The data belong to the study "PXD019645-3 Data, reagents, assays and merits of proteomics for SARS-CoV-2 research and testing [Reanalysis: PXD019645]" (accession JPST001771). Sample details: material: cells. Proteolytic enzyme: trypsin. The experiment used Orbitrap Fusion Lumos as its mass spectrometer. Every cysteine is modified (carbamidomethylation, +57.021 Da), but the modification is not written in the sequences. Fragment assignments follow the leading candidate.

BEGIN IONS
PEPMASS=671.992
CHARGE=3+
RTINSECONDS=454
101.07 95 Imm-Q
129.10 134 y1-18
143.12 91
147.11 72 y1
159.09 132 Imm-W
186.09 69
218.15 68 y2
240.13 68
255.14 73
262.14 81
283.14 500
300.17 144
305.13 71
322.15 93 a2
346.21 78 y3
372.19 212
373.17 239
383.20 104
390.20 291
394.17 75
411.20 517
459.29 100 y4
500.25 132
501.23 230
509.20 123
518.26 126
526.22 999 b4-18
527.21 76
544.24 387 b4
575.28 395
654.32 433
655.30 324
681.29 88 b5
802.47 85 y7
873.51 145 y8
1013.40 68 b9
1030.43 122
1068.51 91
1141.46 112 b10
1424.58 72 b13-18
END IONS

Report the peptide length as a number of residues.
Peptide length = 18 residues.

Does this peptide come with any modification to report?
None to report.

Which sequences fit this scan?
1) WYHGHMSGGQAETLLQAK: 99%

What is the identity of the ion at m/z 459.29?
The identity of the m/z 459.29 peak is y4: the last 4 residues (LQAK), charge 1+.

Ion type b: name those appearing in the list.
b4, b5, b9 and b10.

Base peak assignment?
m/z 526.22 represents b4-18, namely the first 4 residues (WYHG), charge 1+ after loss of water.

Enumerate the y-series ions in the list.
y1, y2, y3, y4, y7 and y8.